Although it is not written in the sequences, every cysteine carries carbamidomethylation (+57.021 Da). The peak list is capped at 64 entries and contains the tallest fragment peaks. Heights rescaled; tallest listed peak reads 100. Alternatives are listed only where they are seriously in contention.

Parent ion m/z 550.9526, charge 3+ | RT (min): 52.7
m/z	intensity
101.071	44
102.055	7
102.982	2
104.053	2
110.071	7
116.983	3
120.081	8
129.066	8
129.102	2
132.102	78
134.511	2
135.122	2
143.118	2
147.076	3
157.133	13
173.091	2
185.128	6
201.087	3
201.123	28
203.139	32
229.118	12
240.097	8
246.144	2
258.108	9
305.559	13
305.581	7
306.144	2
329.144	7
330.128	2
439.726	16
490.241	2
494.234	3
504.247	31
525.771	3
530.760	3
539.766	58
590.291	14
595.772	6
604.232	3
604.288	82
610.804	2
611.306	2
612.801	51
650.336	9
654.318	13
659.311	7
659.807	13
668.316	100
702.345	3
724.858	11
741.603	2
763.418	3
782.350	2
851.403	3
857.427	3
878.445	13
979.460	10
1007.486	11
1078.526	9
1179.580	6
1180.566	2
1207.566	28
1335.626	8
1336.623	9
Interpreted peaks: 132.102: y1 | 203.139: y2 | 229.118: b2 | 494.234: b4 | 650.336: b5 | 763.418: b6 | 878.445: b7 | 439.726: b7 2+ | 1007.486: b8 | 504.247: b8 2+ | 1078.526: b9 | 539.766: b9 2+ | 1207.566: b10 | 604.288: b10 2+ | 1335.626: b11 | 668.316: b11 2+ | 724.858: b12 2+ | 185.128: y2-H2O | 530.760: b9-H2O 2+ | 595.772: b10-NH3 2+ | 659.311: b11-H2O 2+ | 659.807: b11-NH3 2+ | 201.123: a2 | 1179.580: a10 | 173.091: int(EA-CO) | 201.087: int(EA) | 240.097: int(EQ-H2O) | 258.108: int(EQ) | 329.144: int(AEQ) | 330.128: int(EAE) | 101.071: Imm-Q | 102.055: Imm-E | 110.071: Imm-H | 1336.623: b11 isotope
Peptide call: DLQHRLDEAEQLAL - 0.50; else DLQHRLDEAEQIAL - 0.50

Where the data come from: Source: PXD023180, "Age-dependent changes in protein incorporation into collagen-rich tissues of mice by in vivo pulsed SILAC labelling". The sample analysed here came from Mus musculus. Sample conditions: treatment: pulsed SILAC heavy lysine diet. Enzyme: trypsin. Fragmentation mode: HCD.